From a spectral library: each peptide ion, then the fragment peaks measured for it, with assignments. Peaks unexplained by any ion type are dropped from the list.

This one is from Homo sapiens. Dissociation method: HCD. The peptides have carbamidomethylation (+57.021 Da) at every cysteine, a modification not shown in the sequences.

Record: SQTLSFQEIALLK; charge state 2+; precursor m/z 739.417
120.08 100 F immonium
129.10 30 y1-H2O
130.09 9 y1-NH3
147.11 28 y1
199.07 18 b2-NH3
201.12 11 int. LS
216.10 74 b2
235.11 20 int. SF
260.20 9 y2
299.13 50 b3-H2O
317.15 39 b3
444.32 10 y4
814.49 18 y7
961.57 29 y8
1048.60 52 y9
1161.69 8 y10
1262.73 43 y11
Match confidence: very high, 99%